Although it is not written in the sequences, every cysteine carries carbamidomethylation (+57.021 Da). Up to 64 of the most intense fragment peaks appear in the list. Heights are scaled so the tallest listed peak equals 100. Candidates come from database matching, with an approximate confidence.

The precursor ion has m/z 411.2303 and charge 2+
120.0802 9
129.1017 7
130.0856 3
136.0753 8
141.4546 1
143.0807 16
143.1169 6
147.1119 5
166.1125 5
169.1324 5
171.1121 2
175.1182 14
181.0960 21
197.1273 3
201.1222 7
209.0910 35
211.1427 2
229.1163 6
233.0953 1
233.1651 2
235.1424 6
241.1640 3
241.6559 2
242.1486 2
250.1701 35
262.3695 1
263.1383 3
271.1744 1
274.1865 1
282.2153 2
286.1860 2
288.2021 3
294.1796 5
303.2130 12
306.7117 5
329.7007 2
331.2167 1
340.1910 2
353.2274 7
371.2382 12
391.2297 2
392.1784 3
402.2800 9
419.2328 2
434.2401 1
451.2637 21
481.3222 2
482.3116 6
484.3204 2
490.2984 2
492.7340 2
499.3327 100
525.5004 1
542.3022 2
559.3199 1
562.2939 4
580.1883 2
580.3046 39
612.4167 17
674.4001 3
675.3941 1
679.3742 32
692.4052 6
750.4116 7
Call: AAVEYLR, almost certain
Theoretical neutral mass: 820.4443 Da
Mass error: +2.1 ppm
Explained intensity: 29%
Backbone bonds with an ion: 6 of 6
Fragment assignments:
m/z 175.12: y1
m/z 288.20: y2
m/z 451.26: y3
m/z 580.30: y4
m/z 679.37: y5
m/z 340.19: y5^2
m/z 750.41: y6
m/z 143.08: b2
m/z 242.15: b3
m/z 271.17: y2-17
m/z 434.24: y3-17
m/z 562.29: y4-18
m/z 392.18: internal-VEY
m/z 136.08: Y immonium

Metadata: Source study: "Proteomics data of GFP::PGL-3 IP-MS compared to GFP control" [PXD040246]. Sample organism: Caenorhabditis elegans. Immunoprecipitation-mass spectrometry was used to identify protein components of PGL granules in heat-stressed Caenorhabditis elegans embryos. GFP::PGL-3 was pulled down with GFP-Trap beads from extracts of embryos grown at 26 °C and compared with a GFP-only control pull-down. Experimental condition: material: embryos; treatment: heat stress (26 °C); extract: GFP-Trap immunoprecipitation. Proteins were subjected to digestion with trypsin. Measured on Orbitrap Exploris 480 (HCD).